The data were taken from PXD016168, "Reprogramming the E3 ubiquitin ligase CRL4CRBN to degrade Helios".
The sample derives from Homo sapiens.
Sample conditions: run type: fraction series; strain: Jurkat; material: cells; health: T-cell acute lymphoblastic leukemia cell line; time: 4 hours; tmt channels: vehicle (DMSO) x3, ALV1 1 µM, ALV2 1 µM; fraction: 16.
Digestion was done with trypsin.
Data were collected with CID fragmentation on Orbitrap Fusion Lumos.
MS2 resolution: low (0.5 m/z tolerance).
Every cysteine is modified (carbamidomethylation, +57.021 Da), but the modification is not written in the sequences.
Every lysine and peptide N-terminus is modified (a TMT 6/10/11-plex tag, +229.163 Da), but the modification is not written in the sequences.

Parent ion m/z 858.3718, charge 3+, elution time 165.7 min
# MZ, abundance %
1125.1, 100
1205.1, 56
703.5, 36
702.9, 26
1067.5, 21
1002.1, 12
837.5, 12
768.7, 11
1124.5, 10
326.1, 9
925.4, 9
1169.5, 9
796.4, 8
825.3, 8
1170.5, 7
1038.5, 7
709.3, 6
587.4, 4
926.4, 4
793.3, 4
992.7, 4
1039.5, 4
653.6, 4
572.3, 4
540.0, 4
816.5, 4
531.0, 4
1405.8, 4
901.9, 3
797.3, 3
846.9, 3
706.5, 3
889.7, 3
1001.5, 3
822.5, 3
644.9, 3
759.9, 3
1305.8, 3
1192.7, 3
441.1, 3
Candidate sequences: {"GWSTSENSLNVMLESHMDCM(ox)": 0.90}
PTMs: oxidation on M20
Formula: C102[13C]4H166N27[15N]O38S4
Matched intensity: 37%
Cleavages seen: 9 of 19
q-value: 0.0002
Protein: Histone chaperone ASF1A (ASF1A, Q9Y294)
Residues: 185-204
Organism: Homo sapiens
Annotation: 326.1 (y2) | 441.1 (y3) | 572.3 (y4) | 653.6 (b10^2) | 702.9 (b11^2) | 709.3 (y5) | 768.7 (b12^2) | 796.4 (y6) | 797.3 (y6+i) | 889.7 (b14^2) | 925.4 (y7) | 926.4 (y7+i) | 992.7 (b16-H2O^2) | 1001.5 (b16^2) | 1038.5 (y8) | 1039.5 (y8+i) | 1067.5 (b17^2) | 1124.5 (b18^2) | 1169.5 (y9) | 1170.5 (y9+i) | 1305.8 (b10)